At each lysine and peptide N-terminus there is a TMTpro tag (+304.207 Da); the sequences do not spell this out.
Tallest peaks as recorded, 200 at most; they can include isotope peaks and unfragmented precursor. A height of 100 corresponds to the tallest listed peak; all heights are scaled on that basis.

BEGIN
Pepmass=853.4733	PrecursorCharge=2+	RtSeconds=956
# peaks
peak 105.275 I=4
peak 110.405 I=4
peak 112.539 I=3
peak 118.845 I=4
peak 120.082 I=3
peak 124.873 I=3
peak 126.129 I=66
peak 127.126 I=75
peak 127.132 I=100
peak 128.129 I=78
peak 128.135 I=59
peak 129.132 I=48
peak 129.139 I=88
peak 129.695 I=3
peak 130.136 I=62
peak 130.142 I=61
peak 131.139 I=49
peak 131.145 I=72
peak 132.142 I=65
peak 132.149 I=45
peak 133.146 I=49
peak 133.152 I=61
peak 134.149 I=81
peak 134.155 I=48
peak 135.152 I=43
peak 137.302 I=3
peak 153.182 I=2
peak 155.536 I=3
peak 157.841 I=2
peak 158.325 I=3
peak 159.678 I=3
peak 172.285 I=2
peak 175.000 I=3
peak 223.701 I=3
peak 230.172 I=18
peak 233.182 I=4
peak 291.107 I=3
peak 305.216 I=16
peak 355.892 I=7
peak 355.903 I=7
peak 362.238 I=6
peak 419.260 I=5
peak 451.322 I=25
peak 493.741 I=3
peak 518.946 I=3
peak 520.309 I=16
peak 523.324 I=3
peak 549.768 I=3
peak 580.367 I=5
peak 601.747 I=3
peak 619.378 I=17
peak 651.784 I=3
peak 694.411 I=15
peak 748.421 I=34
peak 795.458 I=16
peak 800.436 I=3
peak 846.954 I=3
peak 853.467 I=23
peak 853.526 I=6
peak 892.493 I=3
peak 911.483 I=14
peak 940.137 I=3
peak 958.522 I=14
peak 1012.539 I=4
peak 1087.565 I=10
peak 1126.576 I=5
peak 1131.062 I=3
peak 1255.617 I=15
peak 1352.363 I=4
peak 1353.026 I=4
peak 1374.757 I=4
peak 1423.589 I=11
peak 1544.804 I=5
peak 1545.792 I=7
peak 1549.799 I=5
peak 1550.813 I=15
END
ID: GGTVEYTNEK, probability 0.99
Chemical formula: C62[13C]14H122N14[15N]4O25
Intensity explained: 89%
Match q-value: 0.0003
Peak assignments:
ion	m/z
reporter	126.129
reporter	127.126
reporter	127.132
reporter	128.129
reporter	128.135
reporter	129.132
reporter	129.139
reporter	130.136
reporter	130.142
reporter	131.139
reporter	131.145
reporter	132.142
reporter	132.149
reporter	133.146
reporter	133.152
reporter	134.149
reporter	134.155
reporter	135.152
intact tag	305.216
b1	362.238
b2	419.260
y1	451.322
b3	520.309
y2	580.367
b4	619.378
y3	694.411
b5	748.421
y4	795.458
parent 2+	853.467
b6	911.483
y5	958.522
b7	1012.539
y6	1087.565
b8	1126.576
b9	1255.617

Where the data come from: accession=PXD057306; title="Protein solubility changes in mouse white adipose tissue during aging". The sample material stems from Mus musculus. Digested with trypsin. Spectra were recorded on Q Exactive HF using HCD fragmentation.